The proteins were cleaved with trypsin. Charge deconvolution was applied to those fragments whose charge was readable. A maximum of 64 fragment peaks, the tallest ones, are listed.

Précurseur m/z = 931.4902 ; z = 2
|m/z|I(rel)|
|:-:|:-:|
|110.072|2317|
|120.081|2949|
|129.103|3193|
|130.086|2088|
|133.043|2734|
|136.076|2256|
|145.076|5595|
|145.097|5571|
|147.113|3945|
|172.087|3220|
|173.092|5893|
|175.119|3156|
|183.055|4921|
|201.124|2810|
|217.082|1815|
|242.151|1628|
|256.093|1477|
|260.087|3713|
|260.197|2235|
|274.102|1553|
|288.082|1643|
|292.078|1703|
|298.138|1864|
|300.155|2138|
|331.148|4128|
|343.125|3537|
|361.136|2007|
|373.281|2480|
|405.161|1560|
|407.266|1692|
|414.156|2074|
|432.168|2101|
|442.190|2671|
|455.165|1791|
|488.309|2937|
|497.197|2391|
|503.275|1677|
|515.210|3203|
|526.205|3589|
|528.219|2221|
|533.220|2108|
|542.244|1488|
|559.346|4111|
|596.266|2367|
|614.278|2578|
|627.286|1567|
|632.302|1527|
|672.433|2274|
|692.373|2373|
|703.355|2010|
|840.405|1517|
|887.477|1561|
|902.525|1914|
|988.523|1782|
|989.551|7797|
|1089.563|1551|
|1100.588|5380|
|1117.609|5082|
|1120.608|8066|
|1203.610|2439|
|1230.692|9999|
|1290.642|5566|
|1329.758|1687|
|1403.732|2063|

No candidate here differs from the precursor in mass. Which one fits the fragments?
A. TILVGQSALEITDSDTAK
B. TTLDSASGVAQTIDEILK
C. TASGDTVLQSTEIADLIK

Best fit: C
Matches among the b and y ions: 1 for A, 3 for B and 14 for C.

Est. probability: 0.99
Labelled peaks:
1230.692  y11
989.551  y9
173.092  b2
145.097  a2
1100.588  y10-NH3
1117.609  y10
559.346  y5
147.113  y1
260.087  int SGD
515.210  b6-H2O
129.103  y1-H2O
488.309  y4
614.278  b7-H2O
373.281  y3
672.433  y6
260.197  y2
300.155  int IAD
533.220  b6
432.168  b5
130.086  y1-NH3
361.136  int SGDT
902.525  y8
1329.758  y12
274.102  int GDT
256.093  int GDT-H2O